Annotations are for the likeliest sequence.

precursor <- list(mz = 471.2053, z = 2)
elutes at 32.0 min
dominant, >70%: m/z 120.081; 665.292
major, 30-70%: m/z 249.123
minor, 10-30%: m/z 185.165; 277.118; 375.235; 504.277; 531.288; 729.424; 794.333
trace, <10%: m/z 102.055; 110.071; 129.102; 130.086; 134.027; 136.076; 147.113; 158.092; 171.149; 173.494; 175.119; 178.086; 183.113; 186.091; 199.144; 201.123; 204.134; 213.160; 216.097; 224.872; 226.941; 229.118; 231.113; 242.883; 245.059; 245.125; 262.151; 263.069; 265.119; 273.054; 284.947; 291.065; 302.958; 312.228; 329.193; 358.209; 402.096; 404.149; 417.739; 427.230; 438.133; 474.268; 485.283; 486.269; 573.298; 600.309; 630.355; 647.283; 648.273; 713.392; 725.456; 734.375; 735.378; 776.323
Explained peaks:
175.119  y(1) +R
262.151  y(2) +S
375.235  y(3) +I
504.277  y(4) +E
665.292  y(5) +C(+58.01)
794.333  y(6) +E
277.118  b(2) +FE
438.133  b(3) +C(+58.01)
158.092  y(1)-NH3
245.125  y(2)-NH3
358.209  y(3)-NH3
486.269  y(4)-H2O
647.283  y(5)-H2O
776.323  y(6)-H2O
249.123  a(2)
183.113  internal-IS-H2O
201.123  internal-IS
263.069  internal-EC(+58.01)-CO
273.054  internal-EC(+58.01)-H2O
291.065  internal-EC(+58.01)
404.149  internal-C(+58.01)EI
102.055  Imm-E
120.081  Imm-F
Candidate sequences:
#1 FEC(+58.01)EISR, 0.99
Modifications: carboxymethylation on C3; Formula: C39H60N10O15S; Cleavages seen: 6 of 6; Residues the ladder does not order: none
Probably co-isolated: EVIDGVPGR/2 at m/z 471.26, with b(2) 229.118, y(3) 329.193, y(5) 485.283, y(6) 600.309, y(7) 713.392

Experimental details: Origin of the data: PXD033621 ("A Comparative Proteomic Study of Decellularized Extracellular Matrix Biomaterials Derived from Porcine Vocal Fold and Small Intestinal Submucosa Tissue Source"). The material is from Sus scrofa. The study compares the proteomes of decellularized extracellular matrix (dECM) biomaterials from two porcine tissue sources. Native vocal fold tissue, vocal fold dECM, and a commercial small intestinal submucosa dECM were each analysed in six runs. The digest was prepared with trypsin. The data come from Orbitrap Fusion.